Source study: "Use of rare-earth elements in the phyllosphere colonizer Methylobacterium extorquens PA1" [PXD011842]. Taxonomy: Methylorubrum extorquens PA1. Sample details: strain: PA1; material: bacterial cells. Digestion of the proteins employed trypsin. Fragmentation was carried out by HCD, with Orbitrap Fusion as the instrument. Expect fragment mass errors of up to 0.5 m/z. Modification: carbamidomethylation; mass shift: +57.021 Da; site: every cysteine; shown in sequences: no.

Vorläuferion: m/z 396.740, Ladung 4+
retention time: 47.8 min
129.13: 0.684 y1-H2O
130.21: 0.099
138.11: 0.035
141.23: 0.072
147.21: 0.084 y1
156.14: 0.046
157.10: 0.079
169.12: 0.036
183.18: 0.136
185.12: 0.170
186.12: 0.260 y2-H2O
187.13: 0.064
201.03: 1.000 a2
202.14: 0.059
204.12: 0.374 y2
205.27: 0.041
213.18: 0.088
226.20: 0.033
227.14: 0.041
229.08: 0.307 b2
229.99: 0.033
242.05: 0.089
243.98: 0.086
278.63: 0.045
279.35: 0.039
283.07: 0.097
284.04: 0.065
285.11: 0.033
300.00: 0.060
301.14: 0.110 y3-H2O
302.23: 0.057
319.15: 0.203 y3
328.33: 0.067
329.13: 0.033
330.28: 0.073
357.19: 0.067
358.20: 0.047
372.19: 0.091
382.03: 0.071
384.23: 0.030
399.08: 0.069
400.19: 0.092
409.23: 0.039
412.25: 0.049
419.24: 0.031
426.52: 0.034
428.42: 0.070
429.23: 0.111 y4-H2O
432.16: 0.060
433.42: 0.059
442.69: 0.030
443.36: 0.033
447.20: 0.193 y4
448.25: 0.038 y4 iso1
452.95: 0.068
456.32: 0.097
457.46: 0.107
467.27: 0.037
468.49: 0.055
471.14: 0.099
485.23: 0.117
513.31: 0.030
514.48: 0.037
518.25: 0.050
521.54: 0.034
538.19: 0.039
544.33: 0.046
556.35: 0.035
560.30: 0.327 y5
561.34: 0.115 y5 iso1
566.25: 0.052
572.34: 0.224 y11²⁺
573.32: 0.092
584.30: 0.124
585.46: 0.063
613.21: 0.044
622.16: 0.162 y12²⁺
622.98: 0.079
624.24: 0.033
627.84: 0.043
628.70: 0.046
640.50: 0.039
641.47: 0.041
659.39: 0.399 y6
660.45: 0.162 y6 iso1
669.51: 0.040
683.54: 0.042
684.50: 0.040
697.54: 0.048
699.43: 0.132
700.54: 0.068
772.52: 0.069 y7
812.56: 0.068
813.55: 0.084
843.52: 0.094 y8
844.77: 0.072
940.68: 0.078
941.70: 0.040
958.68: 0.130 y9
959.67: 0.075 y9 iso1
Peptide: IDLVGKDAIVLKDGK
Match probability: 99%
Close rivals: none
Explained intensity: 51%
Stretches of unproven order: I1-D2, G5-K6